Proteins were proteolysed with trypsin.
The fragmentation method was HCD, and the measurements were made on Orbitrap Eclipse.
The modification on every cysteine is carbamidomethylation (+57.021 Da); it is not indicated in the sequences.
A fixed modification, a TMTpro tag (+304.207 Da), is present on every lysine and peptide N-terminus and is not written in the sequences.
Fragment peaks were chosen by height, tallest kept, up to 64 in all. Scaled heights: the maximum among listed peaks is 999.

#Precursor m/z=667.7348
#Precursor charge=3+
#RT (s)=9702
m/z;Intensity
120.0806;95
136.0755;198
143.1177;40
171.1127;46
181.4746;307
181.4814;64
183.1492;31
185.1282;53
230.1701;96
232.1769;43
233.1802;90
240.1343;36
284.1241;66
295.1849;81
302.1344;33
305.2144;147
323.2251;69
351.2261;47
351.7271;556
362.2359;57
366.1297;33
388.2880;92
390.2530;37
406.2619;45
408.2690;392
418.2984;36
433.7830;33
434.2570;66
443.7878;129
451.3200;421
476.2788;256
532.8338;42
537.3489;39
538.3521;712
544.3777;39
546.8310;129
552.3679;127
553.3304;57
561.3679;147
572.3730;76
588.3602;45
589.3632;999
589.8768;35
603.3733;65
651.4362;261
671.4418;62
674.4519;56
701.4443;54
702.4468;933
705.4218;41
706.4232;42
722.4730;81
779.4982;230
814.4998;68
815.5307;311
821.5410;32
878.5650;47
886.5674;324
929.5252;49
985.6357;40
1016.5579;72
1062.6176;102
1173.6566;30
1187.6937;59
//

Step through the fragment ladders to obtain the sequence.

Neutral precursor mass: 2000.183 Da, from m/z 667.7348 at charge 3+.

From a start of water plus a proton (19.018), the y ions read from the C-terminal end:
y1 451.3200: +432.3022 = K(+304.21)
y2 538.3521: +87.0321 = S
y3 651.4362: +113.0841 = L/I
y4 814.4998: +163.0636 = Y
y5 929.5252: +115.0254 = D
y6 1016.5579: +87.0327 = S
Going from the last y ion to the whole peptide (MH+): 984.63 = a gap (residues unknown)

b ladder as read from the N-terminus, with a proton (1.007) as the base:
b1 362.2359: +361.2286 = G with the terminal +304.21
b2 476.2788: +114.0429 = N
b3 589.3632: +113.0844 = L/I
b4 702.4468: +113.0836 = L/I
b5 815.5307: +113.0839 = L/I
b6 886.5674: +71.0367 = A
b7 985.6357: +99.0683 = V
b9 1187.6937: +202.0580 = possibly A + M, or D + S (order not shown)

Matched to GNIILAVSDYISK, 2000.180 Da calc. The mass differences alone cannot distinguish L from I.

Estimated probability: 0.99
Labelled peaks:
ion	m/z
b(3)	589.3632
b(4)	702.4468
y(2)	538.3521
y(1)	451.3200
b(6)	886.5674
b(5)	815.5307
y(3)	651.4362
b(2)	476.2788
Imm-Y	136.0755
a(3)	561.3679
cleaved tag	305.2144
y(6)	1016.5579
y(4)	814.4998
int. VSD-H2O	284.1241
b(9)	1187.6937
b(1)	362.2359
a(4)	674.4519
int. LA	185.1282
y(5)	929.5252
int. AV	171.1127
b(7)	985.6357
int. AV-CO	143.1177
int. SDY	366.1297
int. VSD	302.1344